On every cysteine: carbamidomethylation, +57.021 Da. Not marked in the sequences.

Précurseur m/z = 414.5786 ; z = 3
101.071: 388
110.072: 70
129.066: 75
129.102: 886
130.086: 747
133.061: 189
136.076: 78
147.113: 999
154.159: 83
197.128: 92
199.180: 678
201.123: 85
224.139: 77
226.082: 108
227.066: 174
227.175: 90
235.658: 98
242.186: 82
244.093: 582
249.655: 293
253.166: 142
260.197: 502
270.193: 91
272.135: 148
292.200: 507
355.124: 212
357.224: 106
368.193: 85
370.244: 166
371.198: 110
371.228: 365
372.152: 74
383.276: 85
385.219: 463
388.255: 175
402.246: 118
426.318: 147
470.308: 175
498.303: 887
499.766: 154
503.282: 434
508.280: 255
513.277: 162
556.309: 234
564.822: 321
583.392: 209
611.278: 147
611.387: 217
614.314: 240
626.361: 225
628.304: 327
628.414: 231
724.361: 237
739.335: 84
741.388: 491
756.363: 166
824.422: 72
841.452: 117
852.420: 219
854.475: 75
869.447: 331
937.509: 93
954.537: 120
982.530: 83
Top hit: LIRDLQDQLK
Certainty: 99%
Not ruled out: -
Formula: C54H96N16O17 | Calculated monoisotopic mass: 1240.7139 Da | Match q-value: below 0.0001 | From protein: Golgi membrane protein 1 (Golm1, Q91XA2) | Location: 116-125 | Observed mass: 1240.714 Da
Fragment assignments:
147.113 y_1
498.303 b_4
129.102 y_1-H2O
130.086 y_1-NH3
199.180 a_2
244.093 int QD
260.197 y_2
385.219 int IRD
503.282 y_4
101.071 Q immonium
371.228 y_3-NH3
564.822 y_9(2+)
249.655 b_4(2+)
508.280 y_8(2+)
614.314 y_5-NH3
556.309 y_9-NH3(2+)
611.387 b_5
583.392 a_5
388.255 y_3
470.308 a_4
370.244 y_3-H2O
513.277 int RDLQ
499.766 y_8-NH3(2+)
272.135 int RD
954.537 a_8
270.193 int IR
227.175 b_2
383.276 b_3
982.530 b_8
242.186 y_2-H2O
854.475 b_7
372.152 int QDQ

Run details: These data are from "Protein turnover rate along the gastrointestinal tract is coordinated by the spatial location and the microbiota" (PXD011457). Taxon: Mus musculus. Digested with trypsin. Ions fragmented via HCD.